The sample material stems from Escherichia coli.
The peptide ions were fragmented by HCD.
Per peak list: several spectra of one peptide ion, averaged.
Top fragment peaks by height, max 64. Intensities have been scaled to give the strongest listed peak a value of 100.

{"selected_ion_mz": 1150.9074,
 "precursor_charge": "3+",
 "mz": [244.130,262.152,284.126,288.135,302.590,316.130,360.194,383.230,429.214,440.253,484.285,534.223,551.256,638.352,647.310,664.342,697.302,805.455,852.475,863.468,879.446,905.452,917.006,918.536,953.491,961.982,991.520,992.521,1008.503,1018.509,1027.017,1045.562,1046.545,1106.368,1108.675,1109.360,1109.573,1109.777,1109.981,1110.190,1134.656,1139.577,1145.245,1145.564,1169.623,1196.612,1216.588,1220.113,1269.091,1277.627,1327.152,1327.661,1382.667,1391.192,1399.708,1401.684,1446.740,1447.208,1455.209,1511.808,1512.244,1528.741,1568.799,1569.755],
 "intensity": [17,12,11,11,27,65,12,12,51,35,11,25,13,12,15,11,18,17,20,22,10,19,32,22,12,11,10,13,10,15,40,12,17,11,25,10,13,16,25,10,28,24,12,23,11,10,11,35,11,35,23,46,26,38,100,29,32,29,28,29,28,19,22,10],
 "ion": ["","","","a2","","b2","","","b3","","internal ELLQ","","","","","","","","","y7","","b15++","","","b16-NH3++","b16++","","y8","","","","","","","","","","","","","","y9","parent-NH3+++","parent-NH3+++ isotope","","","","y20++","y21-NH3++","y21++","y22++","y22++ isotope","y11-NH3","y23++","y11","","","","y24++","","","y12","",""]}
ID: WELLQQVDTSTRTHNLEPYFESFINNLR
Match confidence: high
Formula: C155H232N42O48 | Cleavages seen: 13 of 27 | Stretches of unproven order: W1-E2, T9-N15, P18-Y19, S22-R28